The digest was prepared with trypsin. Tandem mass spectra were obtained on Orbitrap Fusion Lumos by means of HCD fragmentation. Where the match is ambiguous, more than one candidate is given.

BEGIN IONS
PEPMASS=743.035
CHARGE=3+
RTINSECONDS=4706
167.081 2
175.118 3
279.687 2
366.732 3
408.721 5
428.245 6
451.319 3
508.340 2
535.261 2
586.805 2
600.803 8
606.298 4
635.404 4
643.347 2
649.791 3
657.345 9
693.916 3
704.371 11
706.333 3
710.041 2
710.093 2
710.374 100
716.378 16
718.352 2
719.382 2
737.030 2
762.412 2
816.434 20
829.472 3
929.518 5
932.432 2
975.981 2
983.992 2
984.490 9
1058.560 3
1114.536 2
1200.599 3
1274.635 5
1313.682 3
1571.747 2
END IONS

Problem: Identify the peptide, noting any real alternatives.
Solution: [TMTpro]-PRPMS[Phospho]SEELPLASSWR, high

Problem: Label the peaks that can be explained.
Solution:
| m/z | ion |
|---|---|
| 175.118 | y1 |
| 535.261 | y4 |
| 606.298 | y5 |
| 719.382 | y6 |
| 816.434 | y7 |
| 408.721 | y7++ |
| 929.518 | y8 |
| 1058.560 | y9 |
| 1274.635 | y11 |
| 279.687 | b2++ |
| 649.791 | b8++ |
| 706.333 | b9++ |
| 1571.747 | y14-H3PO4 |
| 428.245 | b5-H3PO4++ |
| 1200.599 | b8-H3PO4 |
| 600.803 | b8-H3PO4++ |
| 1313.682 | b9-H3PO4 |
| 657.345 | b9-H3PO4++ |
| 762.412 | b11-H3PO4++ |
| 710.374 | parent-H3PO4+++ |
| 737.030 | parent-H2O+++ |